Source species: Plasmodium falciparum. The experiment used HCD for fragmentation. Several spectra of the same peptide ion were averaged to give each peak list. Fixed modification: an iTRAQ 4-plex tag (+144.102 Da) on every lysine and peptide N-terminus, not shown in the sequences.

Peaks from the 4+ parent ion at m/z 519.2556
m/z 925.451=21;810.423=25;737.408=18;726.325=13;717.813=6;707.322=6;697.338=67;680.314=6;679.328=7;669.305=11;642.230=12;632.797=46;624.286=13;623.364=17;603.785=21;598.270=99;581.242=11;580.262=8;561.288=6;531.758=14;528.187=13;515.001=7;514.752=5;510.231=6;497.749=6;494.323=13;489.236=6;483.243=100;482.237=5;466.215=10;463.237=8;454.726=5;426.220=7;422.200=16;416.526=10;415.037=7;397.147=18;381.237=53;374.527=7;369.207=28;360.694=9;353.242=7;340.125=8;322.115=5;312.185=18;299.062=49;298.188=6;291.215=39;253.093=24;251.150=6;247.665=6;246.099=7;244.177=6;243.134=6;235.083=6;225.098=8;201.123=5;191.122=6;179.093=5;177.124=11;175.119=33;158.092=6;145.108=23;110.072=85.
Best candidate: VHLENMGSHDIVDGNHR
Confidence: confident
Bonds covered: 14 of 16; Stretches of unproven order: H9-D10, N15-H16
Fragment ions:
483.243: y4
598.270: y5
110.072: immonium H
697.338: y6
381.237: b2
632.797: b10^2+
175.119: y1
369.207: b5^2+
810.423: y7
253.093: internal-HD
145.108: tag ion
603.785: y11^2+
737.408: b5
397.147: internal-GSHD
623.364: b4
422.200: b10^3+
531.758: y9^2+
494.323: b3
726.325: y13^2+
624.286: b10-NH3^2+
581.242: y5-NH3
669.305: y12^2+
466.215: y4-NH3
360.694: b5-NH3^2+
225.098: internal-SH
463.237: b7^2+
580.262: y5-H2O
340.125: internal-SHD
679.328: y6-H2O
515.001: prec-NH3^4+
426.220: y3
353.242: a2
247.665: b3^2+
158.092: y1-NH3
244.177: b1
680.314: y6-NH3
191.122: b2^2+
243.134: internal-LE
497.749: b8-H2O^2+
251.150: internal-HL
717.813: y13-NH3^2+
514.752: prec-H2O^4+
454.726: b7-NH3^2+
322.115: internal-SHD-H2O